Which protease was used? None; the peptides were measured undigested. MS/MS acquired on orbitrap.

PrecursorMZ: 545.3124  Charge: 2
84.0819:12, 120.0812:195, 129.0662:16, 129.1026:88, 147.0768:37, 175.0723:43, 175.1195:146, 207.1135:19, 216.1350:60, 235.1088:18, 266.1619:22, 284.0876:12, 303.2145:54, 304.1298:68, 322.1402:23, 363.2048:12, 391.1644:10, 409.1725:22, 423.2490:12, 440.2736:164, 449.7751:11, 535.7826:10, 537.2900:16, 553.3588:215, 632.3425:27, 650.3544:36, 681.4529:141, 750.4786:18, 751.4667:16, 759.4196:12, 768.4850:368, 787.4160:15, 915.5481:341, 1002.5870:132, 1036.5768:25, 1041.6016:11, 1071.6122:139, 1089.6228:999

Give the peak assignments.
prec = 1089.6228 | y6 = 768.4850 | y7 = 915.5481 | y4 = 553.3588 | imm. F = 120.0812 | y3 = 440.2736 | y1 = 175.1195 | y5 = 681.4529 | y8 = 1002.5870 | b3-H2O = 304.1298 | SK internal = 216.1350 | y2 = 303.2145 | b2 = 175.0723 | a2 = 147.0768 | b6 = 650.3544 | b6-H2O = 632.3425 | b3 = 322.1402 | b4 = 409.1725 | HK internal = 266.1619 | SF-CO internal = 207.1135 | y6-H2O = 750.4786 | SF internal = 235.1088 | b7 = 787.4160 | FSK internal = 363.2048 | a7 = 759.4196 | y3-NH3 = 423.2490 | imm. K-NH3 = 84.0819 | b4-H2O = 391.1644

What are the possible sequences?
  SSFSKIHKR, probability 99%

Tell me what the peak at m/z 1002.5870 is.
The peak at m/z 1002.5870 is assigned to y8, which represents the last 8 residues (SFSKIHKR), charge 1+.

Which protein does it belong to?
Zinc finger protein 644 (ZNF644, Q9H582), residues 672 to 680.